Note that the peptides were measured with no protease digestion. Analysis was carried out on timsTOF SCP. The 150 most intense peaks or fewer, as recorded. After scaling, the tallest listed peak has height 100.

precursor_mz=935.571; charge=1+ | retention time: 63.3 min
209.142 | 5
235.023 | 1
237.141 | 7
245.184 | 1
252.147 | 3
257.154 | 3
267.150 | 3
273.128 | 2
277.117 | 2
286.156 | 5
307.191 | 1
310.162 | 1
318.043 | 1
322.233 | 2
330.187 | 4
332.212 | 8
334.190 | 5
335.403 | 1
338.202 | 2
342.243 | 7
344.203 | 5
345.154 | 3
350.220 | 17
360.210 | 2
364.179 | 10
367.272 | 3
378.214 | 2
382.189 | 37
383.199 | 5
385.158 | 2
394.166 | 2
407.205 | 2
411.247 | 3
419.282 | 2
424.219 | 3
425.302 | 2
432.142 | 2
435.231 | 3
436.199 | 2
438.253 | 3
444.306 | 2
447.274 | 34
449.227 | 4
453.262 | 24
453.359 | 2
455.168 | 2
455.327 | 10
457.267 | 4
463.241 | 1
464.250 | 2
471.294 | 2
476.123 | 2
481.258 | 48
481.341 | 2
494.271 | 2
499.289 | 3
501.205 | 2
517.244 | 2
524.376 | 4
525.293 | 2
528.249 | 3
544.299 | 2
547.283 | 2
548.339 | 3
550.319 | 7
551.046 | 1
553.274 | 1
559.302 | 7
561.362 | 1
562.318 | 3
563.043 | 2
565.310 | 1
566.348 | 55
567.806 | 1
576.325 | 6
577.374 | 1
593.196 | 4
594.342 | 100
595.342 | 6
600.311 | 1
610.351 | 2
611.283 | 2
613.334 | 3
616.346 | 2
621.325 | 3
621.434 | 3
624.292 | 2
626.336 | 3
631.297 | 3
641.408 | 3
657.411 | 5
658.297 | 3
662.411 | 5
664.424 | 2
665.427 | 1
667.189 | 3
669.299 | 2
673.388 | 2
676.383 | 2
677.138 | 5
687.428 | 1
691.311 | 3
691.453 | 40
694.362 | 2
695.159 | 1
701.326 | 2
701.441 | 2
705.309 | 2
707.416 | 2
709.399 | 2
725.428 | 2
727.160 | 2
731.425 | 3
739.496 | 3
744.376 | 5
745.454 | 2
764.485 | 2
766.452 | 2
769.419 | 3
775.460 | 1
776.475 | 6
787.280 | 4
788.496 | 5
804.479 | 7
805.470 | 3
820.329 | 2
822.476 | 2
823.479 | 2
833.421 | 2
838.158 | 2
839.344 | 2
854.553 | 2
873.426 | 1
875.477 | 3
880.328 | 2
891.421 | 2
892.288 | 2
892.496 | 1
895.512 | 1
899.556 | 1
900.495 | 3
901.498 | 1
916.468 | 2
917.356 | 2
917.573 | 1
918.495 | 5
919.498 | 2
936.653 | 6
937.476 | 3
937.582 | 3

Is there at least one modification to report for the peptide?
No modification to report.

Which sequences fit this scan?
1) FPHVLPLI (prob. 0.99)

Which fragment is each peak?
245.184 → y2
342.243 → y3
455.327 → y4
691.453 → y6
382.189 → b3
481.258 → b4
594.342 → b5
804.479 → b7
673.388 → b6-H2O
453.262 → a4
566.348 → a5
776.475 → a7
917.573 → precursor-H2O
334.190 → int(PHV)
350.220 → int(HVL)
447.274 → int(PHVL)
657.411 → int(PHVLPL)
383.199 → b3 isotope
595.342 → b5 isotope
805.470 → b7 isotope